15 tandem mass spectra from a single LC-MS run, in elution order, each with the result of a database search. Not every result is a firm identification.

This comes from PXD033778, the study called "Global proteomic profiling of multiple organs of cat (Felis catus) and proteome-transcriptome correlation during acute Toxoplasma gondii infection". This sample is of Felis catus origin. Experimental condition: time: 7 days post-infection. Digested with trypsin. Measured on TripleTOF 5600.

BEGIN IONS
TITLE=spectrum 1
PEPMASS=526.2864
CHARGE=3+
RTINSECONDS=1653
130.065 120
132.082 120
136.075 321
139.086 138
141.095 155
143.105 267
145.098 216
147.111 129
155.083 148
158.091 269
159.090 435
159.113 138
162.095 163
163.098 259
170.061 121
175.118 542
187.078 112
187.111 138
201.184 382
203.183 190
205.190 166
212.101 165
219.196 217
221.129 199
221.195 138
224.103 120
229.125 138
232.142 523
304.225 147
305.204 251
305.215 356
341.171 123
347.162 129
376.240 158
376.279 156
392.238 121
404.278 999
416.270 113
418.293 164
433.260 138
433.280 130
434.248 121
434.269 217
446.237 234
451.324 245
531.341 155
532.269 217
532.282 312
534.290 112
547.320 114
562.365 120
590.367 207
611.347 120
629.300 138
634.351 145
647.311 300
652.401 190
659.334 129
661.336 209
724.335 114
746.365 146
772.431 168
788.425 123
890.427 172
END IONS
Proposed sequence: [+304.2054]-VWPGSVDAGTAGR (99%)
Calculated mass: 1575.8312 Da
Mass error: +3.9 ppm
Stretches of unproven order: G4-S5, A8-A11
Peak assignments:
158.091,y1-NH3
159.090,Imm-W
175.118,y1
232.142,y2
376.279,a1
404.278,b1
532.282,y6
562.365,a2
590.367,b2
629.300,y7-H2O
647.311,y7
746.365,y8
890.427,y10

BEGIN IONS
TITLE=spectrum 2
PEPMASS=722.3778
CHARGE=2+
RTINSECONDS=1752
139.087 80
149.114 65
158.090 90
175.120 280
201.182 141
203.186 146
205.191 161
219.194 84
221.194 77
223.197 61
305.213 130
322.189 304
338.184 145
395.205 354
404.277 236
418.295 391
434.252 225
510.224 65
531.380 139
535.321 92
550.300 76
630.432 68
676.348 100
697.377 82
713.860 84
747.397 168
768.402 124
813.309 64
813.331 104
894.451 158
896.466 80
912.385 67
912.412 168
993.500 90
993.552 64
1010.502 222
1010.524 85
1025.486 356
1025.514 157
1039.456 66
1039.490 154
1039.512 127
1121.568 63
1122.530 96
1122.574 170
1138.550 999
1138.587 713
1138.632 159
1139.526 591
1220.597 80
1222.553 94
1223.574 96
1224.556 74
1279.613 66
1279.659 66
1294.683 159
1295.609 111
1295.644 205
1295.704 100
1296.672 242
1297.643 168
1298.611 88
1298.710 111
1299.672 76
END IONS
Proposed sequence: [+304.2054]-ENQAFVEFR (99%)
Calculated mass: 1442.7461 Da
Mass error: -3.5 ppm
Stretches of unproven order: V6-E7
Peak assignments:
158.090,y1-NH3
175.120,y1
305.213,tag ion
322.189,y2
434.252,b1
550.300,y4
676.348,b3
697.377,y5
713.860,prec-NH3^2
747.397,b4
768.402,y6
894.451,b5
896.466,y7
1010.502,y8
1122.574,b7

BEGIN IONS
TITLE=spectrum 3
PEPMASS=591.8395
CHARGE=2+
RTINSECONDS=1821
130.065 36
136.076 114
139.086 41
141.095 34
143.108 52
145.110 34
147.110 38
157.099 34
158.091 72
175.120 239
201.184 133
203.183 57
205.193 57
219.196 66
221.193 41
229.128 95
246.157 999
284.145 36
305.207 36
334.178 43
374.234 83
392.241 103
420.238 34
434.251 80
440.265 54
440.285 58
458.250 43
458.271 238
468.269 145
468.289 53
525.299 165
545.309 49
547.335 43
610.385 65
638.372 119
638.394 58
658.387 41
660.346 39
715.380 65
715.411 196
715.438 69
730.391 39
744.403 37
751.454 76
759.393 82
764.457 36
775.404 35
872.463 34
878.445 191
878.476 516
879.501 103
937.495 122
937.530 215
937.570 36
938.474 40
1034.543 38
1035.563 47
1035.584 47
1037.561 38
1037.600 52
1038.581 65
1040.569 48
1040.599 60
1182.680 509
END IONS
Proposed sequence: [+304.2054]-YGILADAR (99%)
Calculated mass: 1181.6711 Da
Mass error: -5.6 ppm
Stretches of unproven order: A5-D6
Peak assignments:
136.076,Imm-Y
158.091,y1-NH3
175.120,y1
229.128,y2-NH3
246.157,y2
440.285,a1
468.269,b1
525.299,b2
545.309,y5
610.385,a3
638.372,b3
658.387,y6
715.411,y7
751.454,b4
937.530,b6
1182.680,prec

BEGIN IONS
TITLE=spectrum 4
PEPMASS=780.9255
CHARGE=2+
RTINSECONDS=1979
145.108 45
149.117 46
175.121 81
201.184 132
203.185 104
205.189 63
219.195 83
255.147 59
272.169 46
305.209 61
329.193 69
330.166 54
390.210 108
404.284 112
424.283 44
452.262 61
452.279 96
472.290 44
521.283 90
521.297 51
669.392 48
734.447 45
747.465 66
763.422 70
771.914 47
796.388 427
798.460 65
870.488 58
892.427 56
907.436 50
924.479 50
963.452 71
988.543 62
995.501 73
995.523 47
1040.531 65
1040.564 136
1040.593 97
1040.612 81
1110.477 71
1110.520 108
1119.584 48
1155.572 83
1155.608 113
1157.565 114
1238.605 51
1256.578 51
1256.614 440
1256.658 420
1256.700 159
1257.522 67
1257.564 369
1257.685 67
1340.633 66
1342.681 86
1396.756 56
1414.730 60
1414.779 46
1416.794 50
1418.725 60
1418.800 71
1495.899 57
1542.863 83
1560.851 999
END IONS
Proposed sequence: [+304.2054]-TDLEELNLGPR (90%)
Calculated mass: 1559.8462 Da
Mass error: -6.2 ppm
Stretches of unproven order: L3-E4, L6-N7
Peak assignments:
175.121,y1
255.147,y2-NH3
272.169,y2
329.193,y3
521.283,b2
669.392,y6
763.422,b4
771.914,prec-H2O^2
798.460,y7
1040.564,y9
1119.584,b7
1155.608,y10
1560.851,prec

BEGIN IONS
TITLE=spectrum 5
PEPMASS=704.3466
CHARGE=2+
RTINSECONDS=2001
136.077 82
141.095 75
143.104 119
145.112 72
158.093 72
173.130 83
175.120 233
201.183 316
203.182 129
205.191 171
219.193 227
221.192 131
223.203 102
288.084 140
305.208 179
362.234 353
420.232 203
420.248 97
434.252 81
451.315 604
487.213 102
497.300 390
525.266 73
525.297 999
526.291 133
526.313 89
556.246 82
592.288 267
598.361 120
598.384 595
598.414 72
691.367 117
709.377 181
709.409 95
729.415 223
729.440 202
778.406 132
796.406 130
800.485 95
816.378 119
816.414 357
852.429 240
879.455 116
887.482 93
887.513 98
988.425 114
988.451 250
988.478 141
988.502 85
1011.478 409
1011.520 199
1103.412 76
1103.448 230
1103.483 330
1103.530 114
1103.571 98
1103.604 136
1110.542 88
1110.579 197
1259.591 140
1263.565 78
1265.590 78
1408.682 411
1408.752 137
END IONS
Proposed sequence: [+304.2054]-DGDLFMSYR (90%)
Calculated mass: 1406.6807 Da
Mass error: -1.5 ppm
Stretches of unproven order: G2-D3, L4-F5, M6-Y8
Peak assignments:
136.077,Imm-Y
158.093,y1-NH3
175.120,y1
420.232,b1
556.246,y4
592.288,b3
816.414,y6
852.429,b5
988.451,y8

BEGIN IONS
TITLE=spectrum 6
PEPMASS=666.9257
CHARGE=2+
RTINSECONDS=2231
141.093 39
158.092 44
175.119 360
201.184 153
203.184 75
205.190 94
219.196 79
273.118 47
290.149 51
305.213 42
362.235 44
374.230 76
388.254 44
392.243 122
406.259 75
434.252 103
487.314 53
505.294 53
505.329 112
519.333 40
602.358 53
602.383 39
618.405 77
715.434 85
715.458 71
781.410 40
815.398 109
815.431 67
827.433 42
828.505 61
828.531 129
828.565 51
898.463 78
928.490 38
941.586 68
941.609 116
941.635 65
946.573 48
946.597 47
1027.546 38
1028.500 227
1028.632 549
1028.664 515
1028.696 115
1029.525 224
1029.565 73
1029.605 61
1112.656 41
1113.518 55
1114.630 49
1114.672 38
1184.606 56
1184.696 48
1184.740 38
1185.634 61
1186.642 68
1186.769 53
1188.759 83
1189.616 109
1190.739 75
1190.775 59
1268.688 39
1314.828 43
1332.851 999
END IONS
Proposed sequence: [+304.2054]-SIILTNVIR (99%)
Calculated mass: 1331.8443 Da
Mass error: -5.6 ppm
Stretches of unproven order: T5-N6, V7-I8
Peak assignments:
158.092,y1-NH3
175.119,y1
305.213,tag ion
392.243,b1
406.259,y7-NH3^2
487.314,b2-H2O
505.329,b2
602.358,y5
618.405,b3
715.458,y6
828.531,y7
941.609,y8
946.597,b6
1028.632,b7-NH3
1332.851,prec

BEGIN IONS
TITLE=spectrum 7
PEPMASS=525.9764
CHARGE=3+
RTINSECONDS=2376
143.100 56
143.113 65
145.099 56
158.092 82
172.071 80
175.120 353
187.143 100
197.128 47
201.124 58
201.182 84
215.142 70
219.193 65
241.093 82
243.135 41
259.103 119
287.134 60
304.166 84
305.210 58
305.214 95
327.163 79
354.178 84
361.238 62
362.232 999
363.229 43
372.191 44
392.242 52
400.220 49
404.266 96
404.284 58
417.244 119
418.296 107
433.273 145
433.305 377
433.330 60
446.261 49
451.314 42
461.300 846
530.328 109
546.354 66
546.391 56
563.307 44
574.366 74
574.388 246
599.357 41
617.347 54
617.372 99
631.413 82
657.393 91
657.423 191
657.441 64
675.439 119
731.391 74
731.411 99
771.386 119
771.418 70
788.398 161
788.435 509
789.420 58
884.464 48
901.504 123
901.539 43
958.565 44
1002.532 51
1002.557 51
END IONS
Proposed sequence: [+304.2054]-GVLTLGNSLIER (99%)
Calculated mass: 1574.9299 Da
Mass error: -14.3 ppm
Stretches of unproven order: none
Peak assignments:
158.092,y1-NH3
172.071,internal GN
175.120,y1
187.143,internal LT-CO
197.128,internal LT-H2O
201.124,internal SL
215.142,internal LT
241.093,internal GNS-H2O
243.135,internal IE
259.103,internal GNS
287.134,y2-NH3
304.166,y2
305.214,tag ion
362.232,b1
372.191,internal LGNS
400.220,y3-NH3
417.244,y3
433.305,a2
461.300,b2
530.328,y4
546.391,a3
574.388,b3
599.357,y5-H2O
617.372,y5
657.423,b4-H2O
675.439,b4
731.411,y6
771.386,y7-NH3
788.435,y7
901.504,y8
1002.557,y9

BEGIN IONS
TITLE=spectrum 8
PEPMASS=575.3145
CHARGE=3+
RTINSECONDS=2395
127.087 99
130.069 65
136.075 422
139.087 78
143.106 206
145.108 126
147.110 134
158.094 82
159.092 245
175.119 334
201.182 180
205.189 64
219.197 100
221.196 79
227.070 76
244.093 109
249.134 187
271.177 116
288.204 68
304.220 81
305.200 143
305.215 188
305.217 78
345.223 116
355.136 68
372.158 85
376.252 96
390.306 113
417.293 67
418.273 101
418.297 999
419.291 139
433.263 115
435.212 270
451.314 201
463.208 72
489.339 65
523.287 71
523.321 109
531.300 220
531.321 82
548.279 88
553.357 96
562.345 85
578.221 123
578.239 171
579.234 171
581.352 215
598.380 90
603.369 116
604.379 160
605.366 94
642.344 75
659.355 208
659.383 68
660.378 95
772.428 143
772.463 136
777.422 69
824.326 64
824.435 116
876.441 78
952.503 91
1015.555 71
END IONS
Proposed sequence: [+304.2054]-LYQDQLQGWIR (99%)
Calculated mass: 1722.9360 Da
Mass error: -8.3 ppm
Stretches of unproven order: Q3-D4, G8-W9
Peak assignments:
136.075,Imm-Y
158.094,y1-NH3
159.092,Imm-W
175.119,y1
271.177,y2-NH3
288.204,y2
390.306,a1
418.297,b1
531.300,y4
553.357,a2
581.352,b2
642.344,y5-NH3
659.355,y5
824.435,b4
952.503,b5

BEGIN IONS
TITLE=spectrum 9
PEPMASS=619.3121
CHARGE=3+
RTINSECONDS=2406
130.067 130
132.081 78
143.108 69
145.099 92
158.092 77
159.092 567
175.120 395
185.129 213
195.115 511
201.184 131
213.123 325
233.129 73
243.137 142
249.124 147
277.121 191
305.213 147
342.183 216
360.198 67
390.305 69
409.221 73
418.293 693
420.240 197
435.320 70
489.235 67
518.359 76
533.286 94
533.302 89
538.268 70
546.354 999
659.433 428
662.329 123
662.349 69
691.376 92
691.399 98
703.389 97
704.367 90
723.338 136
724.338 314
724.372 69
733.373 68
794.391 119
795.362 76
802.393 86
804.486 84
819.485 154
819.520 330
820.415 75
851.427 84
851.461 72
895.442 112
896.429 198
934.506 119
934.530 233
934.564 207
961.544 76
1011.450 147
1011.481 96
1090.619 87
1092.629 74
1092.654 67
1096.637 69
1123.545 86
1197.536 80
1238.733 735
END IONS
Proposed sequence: [+304.2054]-NNEASWFTQALDR (90%)
Calculated mass: 1854.9167 Da
Mass error: -1.2 ppm
Stretches of unproven order: N1-N2, W6-F7, T8-D12
Peak assignments:
158.092,y1-NH3
159.092,Imm-W
175.120,y1
305.213,tag ion
533.302,b2
662.329,y11^2
662.349,b3
703.389,y6
733.373,b4
802.393,b5-H2O
820.415,b5
1123.545,y9

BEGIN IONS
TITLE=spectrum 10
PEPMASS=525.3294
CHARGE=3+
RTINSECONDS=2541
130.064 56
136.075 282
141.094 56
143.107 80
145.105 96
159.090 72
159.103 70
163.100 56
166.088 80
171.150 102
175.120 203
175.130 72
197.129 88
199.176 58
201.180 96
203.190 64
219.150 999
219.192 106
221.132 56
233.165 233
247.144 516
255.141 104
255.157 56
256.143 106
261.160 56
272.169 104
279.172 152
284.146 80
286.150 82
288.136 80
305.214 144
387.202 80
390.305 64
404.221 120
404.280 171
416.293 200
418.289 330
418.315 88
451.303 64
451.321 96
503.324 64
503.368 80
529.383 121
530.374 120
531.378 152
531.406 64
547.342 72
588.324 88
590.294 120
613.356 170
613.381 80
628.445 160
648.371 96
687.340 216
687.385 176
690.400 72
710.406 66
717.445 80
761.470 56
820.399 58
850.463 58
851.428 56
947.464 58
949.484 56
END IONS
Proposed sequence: [+304.2054]-VVLPTFVLEPR (65%)
Peak assignments:
175.120,y1
255.141,y2-NH3
272.169,y2
305.214,tag ion
404.280,b1
613.356,y5

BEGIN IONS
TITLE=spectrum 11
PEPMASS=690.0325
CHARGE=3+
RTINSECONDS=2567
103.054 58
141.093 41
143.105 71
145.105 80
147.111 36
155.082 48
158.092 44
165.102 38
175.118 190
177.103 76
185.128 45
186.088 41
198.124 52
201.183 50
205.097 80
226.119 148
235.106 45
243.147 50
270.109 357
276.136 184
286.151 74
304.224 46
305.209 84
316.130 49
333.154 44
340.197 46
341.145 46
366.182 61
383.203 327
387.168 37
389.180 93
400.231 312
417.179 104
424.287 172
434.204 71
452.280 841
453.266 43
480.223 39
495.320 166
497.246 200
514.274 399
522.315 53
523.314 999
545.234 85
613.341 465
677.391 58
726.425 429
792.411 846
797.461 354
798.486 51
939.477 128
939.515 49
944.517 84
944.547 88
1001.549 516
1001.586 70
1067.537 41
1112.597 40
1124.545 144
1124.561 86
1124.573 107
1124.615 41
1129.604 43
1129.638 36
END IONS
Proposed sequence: [+304.2054]-FAPGDFQGFALVNPQR (99%)
Calculated mass: 2067.0845 Da
Mass error: -4.2 ppm
Stretches of unproven order: P3-G4, P14-Q15
Peak assignments:
155.082,internal PG
158.092,y1-NH3
175.118,y1
177.103,internal GF-CO
185.128,internal AL
186.088,internal QG
198.124,internal PQ-CO
205.097,internal GF
226.119,internal PQ
270.109,internal PGD
276.136,internal FQ
286.151,y2-NH3
305.209,tag ion
333.154,internal FQG
341.145,internal APGD
383.203,y3-NH3
400.231,y3
424.287,a1
452.280,b1
480.223,internal FQGF
495.320,a2
497.246,y4-NH3
514.274,y4
523.314,b2
545.234,internal PGDFQ
613.341,y5
677.391,b4
726.425,y6
792.411,b5
797.461,y7
939.477,b6
944.517,y8
1001.549,y9
1067.537,b7
1112.597,y10-NH3
1124.573,b8
1129.604,y10

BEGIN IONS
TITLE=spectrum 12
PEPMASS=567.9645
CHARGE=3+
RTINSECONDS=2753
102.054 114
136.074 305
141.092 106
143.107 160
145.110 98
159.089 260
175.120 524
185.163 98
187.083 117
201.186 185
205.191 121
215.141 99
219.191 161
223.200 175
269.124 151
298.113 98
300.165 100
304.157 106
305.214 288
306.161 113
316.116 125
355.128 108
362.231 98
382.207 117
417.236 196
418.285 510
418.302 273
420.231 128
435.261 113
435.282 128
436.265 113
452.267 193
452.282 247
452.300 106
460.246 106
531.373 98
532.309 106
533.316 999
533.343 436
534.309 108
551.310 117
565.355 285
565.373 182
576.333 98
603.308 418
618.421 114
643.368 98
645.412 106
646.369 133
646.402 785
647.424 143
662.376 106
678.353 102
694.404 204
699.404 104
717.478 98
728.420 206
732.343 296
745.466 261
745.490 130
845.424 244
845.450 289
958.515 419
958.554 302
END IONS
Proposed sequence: [+304.2054]-FIYEAWQGVER (99%)
Calculated mass: 1700.8829 Da
Mass error: -6.6 ppm
Stretches of unproven order: A5-Q7, G8-V9
Peak assignments:
102.054,Imm-E
136.074,Imm-Y
159.089,Imm-W
175.120,y1
304.157,y2
305.214,tag ion
452.282,b1
460.246,y4
565.373,b2
728.420,b3
845.424,y7

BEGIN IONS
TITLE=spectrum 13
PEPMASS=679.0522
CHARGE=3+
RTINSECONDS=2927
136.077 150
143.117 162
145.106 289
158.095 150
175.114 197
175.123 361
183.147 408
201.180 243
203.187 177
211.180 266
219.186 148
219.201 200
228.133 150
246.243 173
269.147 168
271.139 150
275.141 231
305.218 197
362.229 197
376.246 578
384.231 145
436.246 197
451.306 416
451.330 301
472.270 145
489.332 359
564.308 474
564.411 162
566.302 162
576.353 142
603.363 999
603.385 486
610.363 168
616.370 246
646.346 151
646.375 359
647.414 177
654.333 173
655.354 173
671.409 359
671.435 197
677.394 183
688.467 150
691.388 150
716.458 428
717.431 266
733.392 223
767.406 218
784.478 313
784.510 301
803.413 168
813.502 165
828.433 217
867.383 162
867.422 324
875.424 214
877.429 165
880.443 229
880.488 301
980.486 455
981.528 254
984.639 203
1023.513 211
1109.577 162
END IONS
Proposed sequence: [+304.2054]-M[+15.9949]SVDNLATVIGVNLIR (90%)
Calculated mass: 2034.1450 Da
Mass error: -5.0 ppm
Stretches of unproven order: M1-N5, T8-V9, G11-R16
Peak assignments:
158.095,y1-NH3
576.353,y11-NH3^2
610.363,a3
671.409,y6
784.510,y7
867.422,b5
980.486,b6
984.639,y9

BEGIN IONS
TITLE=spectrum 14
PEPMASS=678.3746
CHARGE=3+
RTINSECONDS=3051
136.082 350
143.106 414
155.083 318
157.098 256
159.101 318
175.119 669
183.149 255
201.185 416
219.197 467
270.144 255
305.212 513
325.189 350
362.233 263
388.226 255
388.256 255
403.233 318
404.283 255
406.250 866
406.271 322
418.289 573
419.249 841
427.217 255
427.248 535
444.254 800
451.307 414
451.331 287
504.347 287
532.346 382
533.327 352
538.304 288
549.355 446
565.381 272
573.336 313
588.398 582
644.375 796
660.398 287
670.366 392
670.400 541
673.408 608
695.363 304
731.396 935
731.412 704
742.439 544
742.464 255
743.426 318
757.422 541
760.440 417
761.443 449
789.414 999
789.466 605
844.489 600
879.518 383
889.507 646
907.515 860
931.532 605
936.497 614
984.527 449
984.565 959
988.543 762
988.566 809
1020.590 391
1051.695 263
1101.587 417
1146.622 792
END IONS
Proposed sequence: [+304.2054]-NLQEFLGGLSPGILDR (99%)
Calculated mass: 2032.1260 Da
Mass error: -11.8 ppm
Stretches of unproven order: E4-F5, G7-L9, G12-I13, L14-D15
Peak assignments:
175.119,y1
305.212,tag ion
403.233,y3
419.249,b1
427.248,y8-NH3^2
504.347,a2
532.346,b2
573.336,y5
660.398,b3
670.400,y6
757.422,y7
936.497,b5
984.565,y10
1146.622,b8-NH3

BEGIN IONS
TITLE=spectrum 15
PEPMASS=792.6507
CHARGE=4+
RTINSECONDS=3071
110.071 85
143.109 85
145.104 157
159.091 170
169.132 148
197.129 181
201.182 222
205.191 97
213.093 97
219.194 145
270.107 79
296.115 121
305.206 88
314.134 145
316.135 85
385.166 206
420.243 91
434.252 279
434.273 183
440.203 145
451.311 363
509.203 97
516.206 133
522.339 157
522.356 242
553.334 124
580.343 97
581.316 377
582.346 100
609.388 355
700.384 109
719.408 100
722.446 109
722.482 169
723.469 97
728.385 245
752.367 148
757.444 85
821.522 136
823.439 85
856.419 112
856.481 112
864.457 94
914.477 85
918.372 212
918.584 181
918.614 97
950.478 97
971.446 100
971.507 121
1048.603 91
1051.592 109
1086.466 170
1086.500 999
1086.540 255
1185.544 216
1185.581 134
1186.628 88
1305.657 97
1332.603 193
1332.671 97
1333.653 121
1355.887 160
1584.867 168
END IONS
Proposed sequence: [+304.2054]-EFFQDDVFPDTAMSWEPVLSAK[+304.2054] (90%)
Calculated mass: 3166.5783 Da
Mass error: -1.4 ppm
Stretches of unproven order: Q4-D6, F8-E16
Peak assignments:
159.091,Imm-W
314.134,internal PDT
434.252,b1
451.311,y1
516.206,internal PDTAM
522.356,y2
553.334,a2
581.316,b2
609.388,y3
700.384,a3
722.482,y4
728.385,b3
821.522,y5
918.584,y6
1086.500,b6
1185.581,b7